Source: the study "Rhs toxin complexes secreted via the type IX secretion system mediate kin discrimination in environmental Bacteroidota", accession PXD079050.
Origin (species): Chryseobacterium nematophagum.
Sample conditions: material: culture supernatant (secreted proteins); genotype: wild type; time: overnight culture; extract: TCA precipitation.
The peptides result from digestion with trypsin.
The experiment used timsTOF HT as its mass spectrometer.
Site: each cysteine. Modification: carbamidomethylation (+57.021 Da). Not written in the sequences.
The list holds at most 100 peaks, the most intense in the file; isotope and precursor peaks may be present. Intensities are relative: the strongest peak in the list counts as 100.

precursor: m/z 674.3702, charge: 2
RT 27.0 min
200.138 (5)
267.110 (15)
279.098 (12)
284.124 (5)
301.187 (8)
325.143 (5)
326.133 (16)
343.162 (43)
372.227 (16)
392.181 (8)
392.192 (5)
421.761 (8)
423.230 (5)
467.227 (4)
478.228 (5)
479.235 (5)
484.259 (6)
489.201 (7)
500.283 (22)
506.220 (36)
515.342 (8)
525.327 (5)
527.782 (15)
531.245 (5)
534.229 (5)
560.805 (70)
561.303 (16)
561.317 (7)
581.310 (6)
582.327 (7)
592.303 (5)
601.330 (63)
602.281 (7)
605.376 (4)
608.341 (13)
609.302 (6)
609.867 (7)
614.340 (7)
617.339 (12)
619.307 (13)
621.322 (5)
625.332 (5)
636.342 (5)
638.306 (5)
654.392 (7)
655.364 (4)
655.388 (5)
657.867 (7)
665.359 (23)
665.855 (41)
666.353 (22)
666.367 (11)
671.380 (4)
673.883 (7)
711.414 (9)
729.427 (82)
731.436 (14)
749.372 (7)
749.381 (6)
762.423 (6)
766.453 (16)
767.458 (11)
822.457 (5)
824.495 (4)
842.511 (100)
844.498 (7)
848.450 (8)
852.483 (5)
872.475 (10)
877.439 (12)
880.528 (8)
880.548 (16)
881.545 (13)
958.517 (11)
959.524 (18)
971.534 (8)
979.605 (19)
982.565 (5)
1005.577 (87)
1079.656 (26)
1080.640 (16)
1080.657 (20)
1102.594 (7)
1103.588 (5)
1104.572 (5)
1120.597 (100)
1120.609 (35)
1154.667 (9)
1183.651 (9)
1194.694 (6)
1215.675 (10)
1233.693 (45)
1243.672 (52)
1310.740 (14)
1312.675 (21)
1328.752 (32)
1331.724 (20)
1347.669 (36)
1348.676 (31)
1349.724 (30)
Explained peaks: 200.138 a2, 279.098 int. DY, 301.187 y3, 326.133 b3-NH3, 343.162 b3, 372.227 y4, 392.181 int. LDY, 421.761 y8++, 478.228 a4, 489.201 b4-NH3, 500.283 y5, 506.220 b4, 560.805 y10++, 561.303 y10++ iso1, 592.303 b11-H2O++, 601.330 y6, 602.281 b5-NH3, 608.341 y11-H2O++, 617.339 y11++, 619.307 b5, 665.359 prec-H2O++, 665.855 prec-NH3++, 666.353 prec-NH3++ iso1, 711.414 y7-H2O, 729.427 y7, 824.495 y8-H2O, 842.511 y8, 848.450 b7, 1005.577 y9, 1102.594 y10-H2O, 1103.588 y10-H2O iso1, 1104.572 b10, 1120.597 y10, 1215.675 y11-H2O, 1233.693 y11
Best hit: NLDYLKTQAGPK [secure, 99%]
Elemental formula: C60H98N16O19 | Calculated mass: 1346.7194 Da | Error: +4.8 ppm | Precursor neutral mass: 1346.726 Da